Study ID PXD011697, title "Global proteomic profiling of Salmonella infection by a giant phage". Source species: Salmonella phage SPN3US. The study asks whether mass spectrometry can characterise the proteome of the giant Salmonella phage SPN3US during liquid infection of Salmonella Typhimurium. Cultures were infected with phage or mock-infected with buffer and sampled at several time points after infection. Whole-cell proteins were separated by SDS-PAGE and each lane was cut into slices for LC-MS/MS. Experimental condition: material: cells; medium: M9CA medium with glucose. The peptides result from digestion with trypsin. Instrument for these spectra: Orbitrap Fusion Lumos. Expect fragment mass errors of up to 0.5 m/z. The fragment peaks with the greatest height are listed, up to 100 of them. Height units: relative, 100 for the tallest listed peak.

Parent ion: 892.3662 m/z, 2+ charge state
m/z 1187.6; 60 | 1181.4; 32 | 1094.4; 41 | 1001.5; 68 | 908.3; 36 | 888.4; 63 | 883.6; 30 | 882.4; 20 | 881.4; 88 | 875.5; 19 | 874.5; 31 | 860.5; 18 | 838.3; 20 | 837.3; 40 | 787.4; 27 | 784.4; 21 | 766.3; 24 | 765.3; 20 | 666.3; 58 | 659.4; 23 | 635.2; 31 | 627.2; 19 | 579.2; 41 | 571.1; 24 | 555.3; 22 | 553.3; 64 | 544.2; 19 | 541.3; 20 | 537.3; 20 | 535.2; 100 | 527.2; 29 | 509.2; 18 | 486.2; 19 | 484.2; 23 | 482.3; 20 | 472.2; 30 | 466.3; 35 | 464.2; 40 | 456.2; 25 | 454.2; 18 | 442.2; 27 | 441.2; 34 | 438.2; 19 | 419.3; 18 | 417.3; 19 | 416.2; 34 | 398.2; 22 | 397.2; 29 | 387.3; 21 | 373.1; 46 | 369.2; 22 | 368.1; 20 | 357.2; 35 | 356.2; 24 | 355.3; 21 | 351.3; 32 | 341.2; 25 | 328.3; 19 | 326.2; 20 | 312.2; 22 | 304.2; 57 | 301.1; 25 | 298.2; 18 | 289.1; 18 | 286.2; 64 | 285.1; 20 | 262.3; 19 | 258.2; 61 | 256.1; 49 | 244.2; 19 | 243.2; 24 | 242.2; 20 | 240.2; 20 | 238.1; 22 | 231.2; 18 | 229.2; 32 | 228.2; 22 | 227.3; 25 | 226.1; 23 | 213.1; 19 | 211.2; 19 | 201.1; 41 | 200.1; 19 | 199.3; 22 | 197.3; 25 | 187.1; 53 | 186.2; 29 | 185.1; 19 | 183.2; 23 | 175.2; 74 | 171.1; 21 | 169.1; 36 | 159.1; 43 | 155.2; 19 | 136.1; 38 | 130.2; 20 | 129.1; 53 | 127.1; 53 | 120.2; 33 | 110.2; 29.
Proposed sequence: VWADMSGEAAMTDDER
Estimated confidence: very strong, 99%
Calculated mass: 1782.7189 Da
Taxon: Salmonella phage
Measured neutral mass: 1782.718 Da
Stretches of unproven order: V1-W2, G7-E8, T12-D13
Interpreted peaks: y1 (175.2), b2 (286.2), a2 (258.2), y2 (304.2), imm. W (159.1), y10 (1094.4), y7 (837.3), y8 (908.3), b3 (357.2), y11 (1181.4), y5 (635.2), b4 (472.2), precursor-H2O^2 (883.6), y6 (766.3), y7 M+1 (838.3), b4-H2O (454.2), y3 (419.3)